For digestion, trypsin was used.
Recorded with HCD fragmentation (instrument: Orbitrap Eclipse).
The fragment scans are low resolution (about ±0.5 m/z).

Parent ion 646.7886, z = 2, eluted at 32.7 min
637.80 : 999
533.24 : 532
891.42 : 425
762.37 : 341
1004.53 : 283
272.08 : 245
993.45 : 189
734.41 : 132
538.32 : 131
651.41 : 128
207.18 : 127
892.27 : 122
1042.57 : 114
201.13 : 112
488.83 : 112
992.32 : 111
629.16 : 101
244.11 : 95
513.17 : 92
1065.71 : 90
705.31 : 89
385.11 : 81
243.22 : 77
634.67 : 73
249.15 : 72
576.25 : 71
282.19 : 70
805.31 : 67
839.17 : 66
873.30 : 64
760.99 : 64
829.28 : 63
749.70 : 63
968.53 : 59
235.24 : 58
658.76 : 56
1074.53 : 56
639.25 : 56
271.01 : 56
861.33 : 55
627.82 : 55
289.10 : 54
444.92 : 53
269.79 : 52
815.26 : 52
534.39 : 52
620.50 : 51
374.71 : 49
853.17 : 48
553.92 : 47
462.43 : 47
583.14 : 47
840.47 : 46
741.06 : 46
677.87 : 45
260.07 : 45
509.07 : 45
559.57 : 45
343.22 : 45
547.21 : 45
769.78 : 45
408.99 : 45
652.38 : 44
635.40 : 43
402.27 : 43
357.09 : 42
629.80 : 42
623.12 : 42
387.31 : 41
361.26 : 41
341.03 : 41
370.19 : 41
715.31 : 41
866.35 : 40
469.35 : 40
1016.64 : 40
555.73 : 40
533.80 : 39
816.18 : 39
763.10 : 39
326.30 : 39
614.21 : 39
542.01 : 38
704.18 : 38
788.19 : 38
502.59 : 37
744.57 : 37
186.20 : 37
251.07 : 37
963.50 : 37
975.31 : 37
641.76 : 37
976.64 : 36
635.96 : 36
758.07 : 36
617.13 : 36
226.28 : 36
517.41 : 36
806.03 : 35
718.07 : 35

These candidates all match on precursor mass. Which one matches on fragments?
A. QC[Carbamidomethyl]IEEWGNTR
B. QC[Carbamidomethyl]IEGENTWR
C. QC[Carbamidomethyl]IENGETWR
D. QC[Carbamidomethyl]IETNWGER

(B)

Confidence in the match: 99%
Identified fragments: 361.26 is y2, 576.25 is y4, 705.31 is y5, 762.37 is y6, 891.42 is y7, 1004.53 is y8, 289.10 is b2, 402.27 is b3, 343.22 is y2-H2O, 271.01 is b2-H2O, 272.08 is b2-NH3, 385.11 is b3-NH3, 513.17 is b4-H2O, 637.80 is parent-H2O^2+, 892.27 is y7 M+1